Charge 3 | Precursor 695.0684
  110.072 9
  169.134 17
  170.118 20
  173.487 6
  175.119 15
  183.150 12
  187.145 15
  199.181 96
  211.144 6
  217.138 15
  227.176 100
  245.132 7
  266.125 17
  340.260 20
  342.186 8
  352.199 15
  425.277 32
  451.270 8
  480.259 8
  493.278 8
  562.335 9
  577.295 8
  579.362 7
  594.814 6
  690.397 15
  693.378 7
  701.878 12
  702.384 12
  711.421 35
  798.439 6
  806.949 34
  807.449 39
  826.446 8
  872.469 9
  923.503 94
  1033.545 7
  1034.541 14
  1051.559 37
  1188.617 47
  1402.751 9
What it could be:
1. LLLMPLK[+86.0368]HQPDFIYLR 90%
PTMs: hydroxyisobutyrylation on K7
Elemental formula: C100H159N23O23S
Calculated mass: 2082.1700 Da
Error: +6.4 ppm
Matched intensity: 90%
Protein match: Electrogenic sodium bicarbonate cotransporter 1 (Slc4a4, O88343)
Position in protein: 928-943
Species: Mus musculus
Order not fixed by the main ion series: P5-L6, F12-I13, Y14-L15
Assigned peaks: y1 175.119; y3 451.270; y5 711.421; y6 826.446; y7 923.503; y8 1051.559; y9 1188.617; y9^2+ 594.814; y10 1402.751; y10^2+ 701.878; y12^2+ 806.949; y13^2+ 872.469; b2 227.176; b3 340.260; y8-H2O 1033.545; y8-NH3 1034.541; y12-NH3^2+ 798.439; a2 199.181; int(PL-CO) 183.150; int(PL) 211.144; int(LM-CO) 217.138; int(LM) 245.132; int(HQ) 266.125; int(LMP) 342.186; int(K[+86.0368]H) 352.199; int(PLK[+86.0368]) 425.277; int(K[+86.0368]HQ) 480.259; int(PLK[+86.0368]H) 562.335; int(PLK[+86.0368]HQ) 690.397; H immonium 110.072; y10^2+ isotope 702.384; y12^2+ isotope 807.449

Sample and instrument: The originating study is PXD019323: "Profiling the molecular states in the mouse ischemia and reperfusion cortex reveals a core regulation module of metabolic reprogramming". The sample analysed here came from Mus musculus. Proteins were digested with trypsin. Recorded with HCD fragmentation (instrument: Q Exactive Plus).